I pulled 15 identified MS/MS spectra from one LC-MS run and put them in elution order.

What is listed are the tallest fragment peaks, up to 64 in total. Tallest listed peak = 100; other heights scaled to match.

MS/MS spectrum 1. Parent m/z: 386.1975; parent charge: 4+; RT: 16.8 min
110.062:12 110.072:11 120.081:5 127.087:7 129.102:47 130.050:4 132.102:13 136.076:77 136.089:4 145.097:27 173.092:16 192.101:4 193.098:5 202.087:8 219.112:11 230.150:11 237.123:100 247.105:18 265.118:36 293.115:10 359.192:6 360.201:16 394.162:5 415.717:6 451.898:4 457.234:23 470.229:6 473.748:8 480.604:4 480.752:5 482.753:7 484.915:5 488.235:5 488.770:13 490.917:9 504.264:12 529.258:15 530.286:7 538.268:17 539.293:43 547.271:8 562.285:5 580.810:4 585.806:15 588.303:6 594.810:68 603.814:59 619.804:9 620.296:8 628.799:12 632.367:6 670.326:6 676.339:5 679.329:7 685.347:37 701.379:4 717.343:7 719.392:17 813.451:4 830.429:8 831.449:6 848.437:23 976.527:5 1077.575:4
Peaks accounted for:
y1: 132.102
imm Y: 136.076
a2: 145.097
b2: 173.092
int TK: 230.150
int TY-CO: 237.123
int TY: 265.118
int YE: 293.115
int ETK: 359.192
y6²⁺: 360.201
int TYE: 394.162
y7-H2O²⁺: 415.717
y11³⁺: 457.234
int ETKE: 488.235
y8²⁺: 488.770
y12³⁺: 490.917
y4: 504.264
y9-H2O²⁺: 530.286
y9²⁺: 539.293
y10-H2O²⁺: 594.810
y10²⁺: 603.814
y5: 632.367
b6-H2O: 676.339
y11²⁺: 685.347
y6-H2O: 701.379
y6: 719.392
y7-H2O: 830.429
y7: 848.437
y8: 976.527
y9: 1077.575
Possible identities:
- ATYETKESKKEDL | 0.99

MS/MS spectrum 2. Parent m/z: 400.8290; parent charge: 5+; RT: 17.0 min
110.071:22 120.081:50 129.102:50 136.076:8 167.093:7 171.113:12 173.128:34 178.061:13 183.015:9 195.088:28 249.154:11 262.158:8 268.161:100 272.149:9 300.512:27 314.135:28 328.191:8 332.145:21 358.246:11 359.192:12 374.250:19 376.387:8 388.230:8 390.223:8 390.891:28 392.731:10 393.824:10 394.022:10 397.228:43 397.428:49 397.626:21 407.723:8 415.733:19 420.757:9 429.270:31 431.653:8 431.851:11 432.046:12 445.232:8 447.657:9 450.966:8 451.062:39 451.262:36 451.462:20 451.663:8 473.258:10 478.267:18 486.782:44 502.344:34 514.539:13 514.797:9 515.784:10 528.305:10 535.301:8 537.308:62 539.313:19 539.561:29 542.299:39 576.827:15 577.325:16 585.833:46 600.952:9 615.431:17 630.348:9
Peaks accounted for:
imm H: 110.071
y1-H2O: 129.102
a2: 167.093
int LG: 171.113
b2: 195.088
b3-H2O: 314.135
b3: 332.145
b7²⁺: 359.192
y3: 374.250
y10³⁺: 390.891
parent-H2O⁵⁺: 397.228
parent-NH3⁵⁺: 397.428
parent-NH3⁵⁺ M+1: 397.626
b8²⁺: 415.733
y7-NH3²⁺: 420.757
y7²⁺: 429.270
b4: 445.232
y8-NH3²⁺: 478.267
y8²⁺: 486.782
y4: 502.344
y9-H2O²⁺: 528.305
y9²⁺: 537.308
y10-H2O²⁺: 576.827
y10-NH3²⁺: 577.325
y10²⁺: 585.833
y5: 615.431
b6: 630.348
Possible identities:
- GHHLGKSIPTDNQIKARK | 0.99

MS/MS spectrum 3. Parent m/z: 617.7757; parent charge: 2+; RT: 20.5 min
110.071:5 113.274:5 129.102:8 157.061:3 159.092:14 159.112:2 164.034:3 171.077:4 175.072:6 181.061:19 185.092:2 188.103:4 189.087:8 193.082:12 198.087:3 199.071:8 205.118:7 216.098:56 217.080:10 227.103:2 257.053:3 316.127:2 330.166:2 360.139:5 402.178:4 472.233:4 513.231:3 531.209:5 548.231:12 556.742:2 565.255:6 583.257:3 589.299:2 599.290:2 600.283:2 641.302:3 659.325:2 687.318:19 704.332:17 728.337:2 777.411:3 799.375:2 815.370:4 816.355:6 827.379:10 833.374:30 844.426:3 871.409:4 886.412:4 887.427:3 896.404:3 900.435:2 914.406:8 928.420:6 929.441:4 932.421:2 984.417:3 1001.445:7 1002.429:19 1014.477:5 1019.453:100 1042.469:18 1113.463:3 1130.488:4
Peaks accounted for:
imm W: 159.092
y2-H2O: 175.072
int PS: 185.092
a2: 188.103
y2: 193.082
b2-H2O: 198.087
b2-NH3: 199.071
b2: 216.098
int WE: 316.127
b3: 402.178
int WER: 472.233
y6: 548.231
b10-NH3²⁺: 556.742
b10²⁺: 565.255
a5: 659.325
b5: 687.318
y7: 704.332
y8-H2O: 815.370
y8-NH3: 816.355
y8: 833.374
b7: 871.409
a8: 900.435
b8: 928.420
y9-H2O: 1001.445
y9-NH3: 1002.429
a9: 1014.477
y9: 1019.453
b9: 1042.469
y10-NH3: 1130.488
Possible identities:
- SQWERPSGNSS | 0.99

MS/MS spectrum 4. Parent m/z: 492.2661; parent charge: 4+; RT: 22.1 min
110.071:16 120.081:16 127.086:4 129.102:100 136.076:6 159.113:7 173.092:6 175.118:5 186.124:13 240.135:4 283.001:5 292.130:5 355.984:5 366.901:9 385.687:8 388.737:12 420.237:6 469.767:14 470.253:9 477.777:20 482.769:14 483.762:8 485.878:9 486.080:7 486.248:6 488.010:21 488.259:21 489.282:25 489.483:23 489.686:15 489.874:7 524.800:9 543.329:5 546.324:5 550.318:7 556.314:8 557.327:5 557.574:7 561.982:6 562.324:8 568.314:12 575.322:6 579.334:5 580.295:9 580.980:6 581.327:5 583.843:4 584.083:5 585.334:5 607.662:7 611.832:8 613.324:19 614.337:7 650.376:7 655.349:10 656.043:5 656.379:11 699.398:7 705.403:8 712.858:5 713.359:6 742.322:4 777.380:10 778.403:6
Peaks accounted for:
imm F: 120.081
y1: 175.118
b10-H2O²⁺: 486.248
parent-NH3⁴⁺: 488.010
parent-NH3⁴⁺ M+1: 488.259
y7²⁺: 489.282
y8²⁺: 524.800
y9²⁺: 568.314
y15³⁺: 580.295
y10²⁺: 611.832
y16³⁺: 613.324
y11²⁺: 655.349
y12²⁺: 712.858
y12²⁺ M+1: 713.359
y13²⁺: 777.380
Possible identities:
- KVGKEDSSSAEFLEKRR | 0.99

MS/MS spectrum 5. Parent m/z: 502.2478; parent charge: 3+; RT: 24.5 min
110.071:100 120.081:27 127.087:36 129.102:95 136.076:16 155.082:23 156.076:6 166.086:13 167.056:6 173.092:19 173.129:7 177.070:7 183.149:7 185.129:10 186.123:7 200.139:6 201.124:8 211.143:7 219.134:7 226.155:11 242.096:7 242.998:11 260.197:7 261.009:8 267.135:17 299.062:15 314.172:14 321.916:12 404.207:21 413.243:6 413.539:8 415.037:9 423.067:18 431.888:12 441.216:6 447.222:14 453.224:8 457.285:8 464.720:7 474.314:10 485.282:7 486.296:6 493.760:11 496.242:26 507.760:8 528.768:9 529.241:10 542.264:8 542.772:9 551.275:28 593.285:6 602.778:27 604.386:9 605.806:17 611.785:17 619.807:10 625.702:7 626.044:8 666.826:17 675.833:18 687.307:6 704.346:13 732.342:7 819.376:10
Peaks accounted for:
imm H: 110.071
imm F: 120.081
a2: 127.087
b2: 155.082
y1: 166.086
int KG: 186.123
int PK: 226.155
y2: 267.135
parent-H2O³⁺: 496.242
b11²⁺: 507.760
b12²⁺: 551.275
y12-H2O²⁺: 602.778
y12²⁺: 611.785
b13²⁺: 619.807
y13-H2O²⁺: 666.826
y13²⁺: 675.833
Possible identities:
- GPKGFGRGGAESHTF | 0.90

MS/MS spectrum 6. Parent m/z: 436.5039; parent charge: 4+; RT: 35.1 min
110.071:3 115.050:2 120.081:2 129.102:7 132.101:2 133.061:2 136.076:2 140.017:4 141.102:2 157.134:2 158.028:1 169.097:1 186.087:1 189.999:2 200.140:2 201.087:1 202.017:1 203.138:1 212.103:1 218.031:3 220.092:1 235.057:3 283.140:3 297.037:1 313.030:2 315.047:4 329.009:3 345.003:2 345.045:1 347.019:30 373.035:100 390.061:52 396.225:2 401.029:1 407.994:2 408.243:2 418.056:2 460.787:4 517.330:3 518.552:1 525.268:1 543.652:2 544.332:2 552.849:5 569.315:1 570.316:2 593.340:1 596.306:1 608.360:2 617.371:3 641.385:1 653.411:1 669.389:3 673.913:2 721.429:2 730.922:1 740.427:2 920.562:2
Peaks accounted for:
b2: 115.050
imm F: 120.081
y1-H2O: 129.102
b3: 212.103
b4: 283.140
y15⁴⁺: 407.994
y15⁴⁺ M+1: 408.243
y8²⁺: 460.787
y9²⁺: 517.330
y15³⁺: 543.652
y10-NH3²⁺: 544.332
y10²⁺: 552.849
y5: 593.340
y11-H2O²⁺: 608.360
y11²⁺: 617.371
y12²⁺: 673.913
y6: 721.429
y13²⁺: 730.922
y8: 920.562
Possible identities:
- GGPANLEAIAKKGKFNK | 0.90

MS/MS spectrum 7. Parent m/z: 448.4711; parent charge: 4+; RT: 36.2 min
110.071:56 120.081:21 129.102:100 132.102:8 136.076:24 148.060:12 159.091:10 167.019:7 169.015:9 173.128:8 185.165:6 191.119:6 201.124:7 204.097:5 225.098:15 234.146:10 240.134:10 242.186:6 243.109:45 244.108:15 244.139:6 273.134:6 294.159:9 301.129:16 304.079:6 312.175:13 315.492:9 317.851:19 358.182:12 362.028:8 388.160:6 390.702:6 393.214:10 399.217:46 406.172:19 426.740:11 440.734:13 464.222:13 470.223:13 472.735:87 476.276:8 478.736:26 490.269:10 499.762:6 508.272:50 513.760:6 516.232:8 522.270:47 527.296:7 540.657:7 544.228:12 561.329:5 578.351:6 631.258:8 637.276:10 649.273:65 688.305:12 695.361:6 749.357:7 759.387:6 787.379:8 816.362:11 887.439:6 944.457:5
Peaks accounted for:
imm H: 110.071
b2-H2O²⁺: 120.081
imm Y: 136.076
imm W: 159.091
y2-H2O: 225.098
b2-NH3: 240.134
y2: 243.109
int GW: 244.108
int YH-CO: 273.134
int YH: 301.129
b8³⁺: 315.492
y3-H2O: 388.160
b7-NH3²⁺: 390.702
b7²⁺: 399.217
y3: 406.172
b8-NH3²⁺: 464.222
b8²⁺: 472.735
b9-NH3²⁺: 513.760
b9²⁺: 522.270
int GWYH: 544.228
y5-H2O: 631.258
y5: 649.273
b8: 944.457
Possible identities:
- KQTGRPEM(ox)VVGWYHS | 0.99

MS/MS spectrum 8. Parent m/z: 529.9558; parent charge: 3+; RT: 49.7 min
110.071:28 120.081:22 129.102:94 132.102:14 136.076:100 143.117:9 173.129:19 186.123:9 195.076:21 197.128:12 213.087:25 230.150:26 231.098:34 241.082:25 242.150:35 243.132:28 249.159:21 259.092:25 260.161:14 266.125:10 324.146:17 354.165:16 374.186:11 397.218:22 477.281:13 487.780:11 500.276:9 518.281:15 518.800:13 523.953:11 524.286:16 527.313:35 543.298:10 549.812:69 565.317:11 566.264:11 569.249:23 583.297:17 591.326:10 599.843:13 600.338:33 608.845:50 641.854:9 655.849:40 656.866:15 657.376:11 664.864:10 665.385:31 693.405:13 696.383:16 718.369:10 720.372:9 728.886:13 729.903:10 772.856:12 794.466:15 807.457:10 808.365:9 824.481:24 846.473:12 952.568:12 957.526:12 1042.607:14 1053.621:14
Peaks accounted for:
imm H: 110.071
y1: 132.102
imm Y: 136.076
int TK: 230.150
a2: 231.098
b2-H2O: 241.082
y2-H2O: 242.150
y2-NH3: 243.132
b2: 259.092
y2: 260.161
int HQ: 266.125
int WH: 324.146
b3-H2O: 354.165
b6-NH3²⁺: 374.186
y3: 397.218
y8-NH3²⁺: 518.800
parent-H2O³⁺: 523.953
parent-NH3³⁺: 524.286
y8²⁺: 527.313
y4-NH3: 566.264
y4: 583.297
y9-H2O²⁺: 599.843
y9-NH3²⁺: 600.338
y9²⁺: 608.845
b10-H2O²⁺: 655.849
y10-NH3²⁺: 656.866
b10²⁺: 664.864
y10²⁺: 665.385
y5: 696.383
b11-NH3²⁺: 720.372
b11²⁺: 728.886
y11²⁺: 729.903
y6-NH3: 807.457
y6: 824.481
y7: 952.568
y8: 1053.621
Possible identities:
- EELYTKKLWHQL | 0.99

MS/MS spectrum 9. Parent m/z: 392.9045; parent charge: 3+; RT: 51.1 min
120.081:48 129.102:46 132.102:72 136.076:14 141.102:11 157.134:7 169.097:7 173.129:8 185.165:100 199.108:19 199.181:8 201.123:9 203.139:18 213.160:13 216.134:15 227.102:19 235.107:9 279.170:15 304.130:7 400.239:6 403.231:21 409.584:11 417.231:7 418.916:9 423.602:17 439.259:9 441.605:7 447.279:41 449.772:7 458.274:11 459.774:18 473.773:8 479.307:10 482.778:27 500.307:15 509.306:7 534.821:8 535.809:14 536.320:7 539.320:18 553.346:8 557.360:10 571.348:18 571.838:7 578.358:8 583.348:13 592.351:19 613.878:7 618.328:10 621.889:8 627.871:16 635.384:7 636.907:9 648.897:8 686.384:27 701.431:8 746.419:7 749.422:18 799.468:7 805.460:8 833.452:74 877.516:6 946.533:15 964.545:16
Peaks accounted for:
imm F: 120.081
y1: 132.102
a2: 185.165
b2: 213.160
y2: 279.170
y7²⁺: 439.259
b8²⁺: 449.772
int SKNK: 458.274
y8-H2O²⁺: 473.773
y8²⁺: 482.778
y9²⁺: 539.320
y5: 635.384
y6: 749.422
y7: 877.516
y8-H2O: 946.533
y8: 964.545
Possible identities:
- VISKNKLDFL | 0.99

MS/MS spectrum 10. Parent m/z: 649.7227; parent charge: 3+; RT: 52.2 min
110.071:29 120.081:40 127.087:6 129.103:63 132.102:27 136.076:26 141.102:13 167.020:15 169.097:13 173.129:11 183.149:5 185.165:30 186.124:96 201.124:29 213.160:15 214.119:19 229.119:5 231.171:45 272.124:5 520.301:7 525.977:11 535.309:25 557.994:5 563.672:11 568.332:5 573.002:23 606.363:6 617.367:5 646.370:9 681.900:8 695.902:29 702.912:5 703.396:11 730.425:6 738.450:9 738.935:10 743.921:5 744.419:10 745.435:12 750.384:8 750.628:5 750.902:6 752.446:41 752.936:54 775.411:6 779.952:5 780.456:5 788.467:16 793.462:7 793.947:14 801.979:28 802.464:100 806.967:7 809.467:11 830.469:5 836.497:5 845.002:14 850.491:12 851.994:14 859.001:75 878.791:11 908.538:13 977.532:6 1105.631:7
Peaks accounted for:
imm F: 120.081
y1: 132.102
a2: 186.124
y2-H2O: 213.160
b2: 214.119
y2: 231.171
int GDV: 272.124
b11²⁺: 617.367
b13²⁺: 703.396
b14-H2O²⁺: 743.921
b14-NH3²⁺: 744.419
b14²⁺: 752.936
b15-H2O²⁺: 793.462
b15-NH3²⁺: 793.947
b15²⁺: 802.464
b8: 830.469
b16-NH3²⁺: 850.491
b16²⁺: 859.001
b17²⁺: 908.538
b9: 977.532
b10: 1105.631
Possible identities:
- NVGKARGFFKKGDVVIVL | 0.99

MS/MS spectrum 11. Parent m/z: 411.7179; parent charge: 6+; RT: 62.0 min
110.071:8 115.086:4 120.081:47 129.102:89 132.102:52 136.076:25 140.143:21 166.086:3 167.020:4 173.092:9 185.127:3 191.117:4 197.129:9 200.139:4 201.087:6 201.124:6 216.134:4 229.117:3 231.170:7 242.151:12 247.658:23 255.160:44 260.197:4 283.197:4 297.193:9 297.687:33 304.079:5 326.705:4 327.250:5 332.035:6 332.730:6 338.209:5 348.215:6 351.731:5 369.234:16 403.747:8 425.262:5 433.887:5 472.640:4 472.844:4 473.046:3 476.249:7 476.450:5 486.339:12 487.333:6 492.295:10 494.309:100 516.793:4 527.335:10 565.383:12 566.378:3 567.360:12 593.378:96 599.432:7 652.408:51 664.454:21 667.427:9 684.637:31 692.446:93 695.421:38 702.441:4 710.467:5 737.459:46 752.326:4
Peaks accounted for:
imm F: 120.081
y1: 132.102
imm Y: 136.076
a2: 173.092
b2: 201.087
y2: 260.197
y6²⁺: 351.731
y7²⁺: 425.262
y4: 487.333
y9-NH3²⁺: 516.793
y6: 702.441
Possible identities:
- AEDKENYKKFYEAFSKNLKL | 0.90

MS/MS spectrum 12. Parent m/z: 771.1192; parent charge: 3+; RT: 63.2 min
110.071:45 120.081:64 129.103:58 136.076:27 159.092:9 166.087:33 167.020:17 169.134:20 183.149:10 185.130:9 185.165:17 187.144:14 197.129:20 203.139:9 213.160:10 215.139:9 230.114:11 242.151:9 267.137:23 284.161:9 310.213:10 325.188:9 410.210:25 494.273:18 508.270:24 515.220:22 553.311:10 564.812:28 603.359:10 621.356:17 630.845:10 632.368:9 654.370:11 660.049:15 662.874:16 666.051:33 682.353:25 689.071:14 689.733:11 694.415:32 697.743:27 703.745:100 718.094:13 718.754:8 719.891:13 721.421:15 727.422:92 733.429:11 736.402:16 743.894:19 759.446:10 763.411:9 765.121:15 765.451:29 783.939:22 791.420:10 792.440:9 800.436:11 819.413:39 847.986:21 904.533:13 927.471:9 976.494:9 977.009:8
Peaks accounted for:
y2-H2O: 185.130
y2: 203.139
b4: 515.220
b12²⁺: 719.891
parent-H2O³⁺: 765.121
parent-NH3³⁺: 765.451
b13²⁺: 783.939
b14²⁺: 847.986
b15²⁺: 904.533
Possible identities:
- RNEDVQLRLNSIKKLSTIAL | 0.90

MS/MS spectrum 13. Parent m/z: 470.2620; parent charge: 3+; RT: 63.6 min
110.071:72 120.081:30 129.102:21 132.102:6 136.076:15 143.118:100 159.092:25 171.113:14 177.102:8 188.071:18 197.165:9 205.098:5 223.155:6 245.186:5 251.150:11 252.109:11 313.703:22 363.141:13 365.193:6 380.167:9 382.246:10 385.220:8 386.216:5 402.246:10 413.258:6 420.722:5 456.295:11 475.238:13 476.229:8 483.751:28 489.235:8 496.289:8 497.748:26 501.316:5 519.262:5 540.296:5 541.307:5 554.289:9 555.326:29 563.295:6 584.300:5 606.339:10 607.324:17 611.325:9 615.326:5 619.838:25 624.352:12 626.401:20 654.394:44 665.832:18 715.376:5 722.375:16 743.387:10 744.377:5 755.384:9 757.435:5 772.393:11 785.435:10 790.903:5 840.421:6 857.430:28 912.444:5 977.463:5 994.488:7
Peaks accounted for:
imm H: 110.071
y1: 132.102
a2: 143.118
b2: 171.113
int HL-CO: 223.155
y2: 245.186
int HL: 251.150
int NH: 252.109
int NHL: 365.193
int QNH: 380.167
y3: 382.246
int IRD: 385.220
y4: 496.289
y9-H2O²⁺: 554.289
b5: 555.326
y9²⁺: 563.295
y5-NH3: 607.324
y10-NH3²⁺: 611.325
y10²⁺: 619.838
y5: 624.352
a6: 626.401
b6: 654.394
y6: 755.384
a7: 757.435
b7: 785.435
Possible identities:
- GIIRDVMQNHLL | 0.99

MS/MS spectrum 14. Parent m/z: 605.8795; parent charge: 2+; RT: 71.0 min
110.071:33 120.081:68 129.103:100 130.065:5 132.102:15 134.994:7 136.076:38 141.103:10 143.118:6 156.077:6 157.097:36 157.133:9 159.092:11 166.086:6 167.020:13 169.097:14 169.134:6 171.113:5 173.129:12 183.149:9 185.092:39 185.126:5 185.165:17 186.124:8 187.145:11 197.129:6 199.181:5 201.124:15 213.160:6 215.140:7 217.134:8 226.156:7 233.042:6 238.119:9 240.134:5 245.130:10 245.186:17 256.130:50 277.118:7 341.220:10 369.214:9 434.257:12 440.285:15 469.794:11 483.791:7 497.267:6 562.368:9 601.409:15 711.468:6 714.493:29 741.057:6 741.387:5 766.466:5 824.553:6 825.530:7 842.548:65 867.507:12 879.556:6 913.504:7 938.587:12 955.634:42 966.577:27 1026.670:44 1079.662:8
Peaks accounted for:
y1: 132.102
int PA-CO: 141.103
a2: 157.097
int PA: 169.097
int TV-CO: 173.129
b2: 185.092
int VL-CO: 185.165
int TV: 201.124
int VL: 213.160
b3-H2O: 238.119
y2: 245.186
b3: 256.130
a4: 341.220
b4: 369.214
b8²⁺: 434.257
b9²⁺: 483.791
y10²⁺: 562.368
y5: 601.409
y6: 714.493
b7: 766.466
y7: 842.548
b8: 867.507
a9: 938.587
y8: 955.634
b9: 966.577
y9: 1026.670
b10: 1079.662
Possible identities:
- SPALQIRTVLL | 0.99

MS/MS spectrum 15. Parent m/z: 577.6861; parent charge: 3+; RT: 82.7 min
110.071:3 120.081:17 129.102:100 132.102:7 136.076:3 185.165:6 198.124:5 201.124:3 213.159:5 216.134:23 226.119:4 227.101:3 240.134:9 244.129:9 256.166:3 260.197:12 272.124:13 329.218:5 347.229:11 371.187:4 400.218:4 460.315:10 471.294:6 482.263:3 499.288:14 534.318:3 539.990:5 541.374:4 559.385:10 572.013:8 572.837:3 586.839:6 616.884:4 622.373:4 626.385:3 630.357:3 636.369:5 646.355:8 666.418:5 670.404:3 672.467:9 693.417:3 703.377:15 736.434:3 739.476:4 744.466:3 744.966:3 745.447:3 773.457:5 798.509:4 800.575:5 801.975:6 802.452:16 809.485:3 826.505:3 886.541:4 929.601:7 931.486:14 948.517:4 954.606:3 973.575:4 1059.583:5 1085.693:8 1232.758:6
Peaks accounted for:
imm F: 120.081
y1: 132.102
int LV-CO: 185.165
int LS: 201.124
int LV: 213.159
a2: 216.134
b2-H2O: 226.119
b2-NH3: 227.101
b2: 244.129
int GVV: 256.166
y2: 260.197
int DGV: 272.124
y3-H2O: 329.218
y3: 347.229
b4: 400.218
y4: 460.315
a5: 471.294
b5-NH3: 482.263
b5: 499.288
y5-H2O: 541.374
y5: 559.385
parent-NH3³⁺: 572.013
b11²⁺: 586.839
y11²⁺: 616.884
b12²⁺: 636.369
b6: 646.355
y12²⁺: 666.418
y6: 672.467
b7: 703.377
b14²⁺: 736.434
y14²⁺: 744.466
y14²⁺ M+1: 744.966
y15²⁺: 801.975
b8: 802.452
y8: 929.601
b9: 931.486
b10: 1059.583
y10: 1085.693
y11: 1232.758
Possible identities:
- KDGVVFGVEKLVLSKL | 0.99

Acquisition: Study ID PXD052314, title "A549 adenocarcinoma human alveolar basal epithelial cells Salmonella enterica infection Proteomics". Species in the dataset: Escherichia coli and Homo sapiens. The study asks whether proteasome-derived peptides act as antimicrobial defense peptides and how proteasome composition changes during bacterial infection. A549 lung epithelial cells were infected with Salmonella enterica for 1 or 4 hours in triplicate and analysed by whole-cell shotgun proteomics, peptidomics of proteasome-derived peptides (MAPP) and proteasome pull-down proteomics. Which protease was used? None; the peptides were measured undigested. Fragmentation was carried out by HCD, with Orbitrap Exploris 480 as the instrument.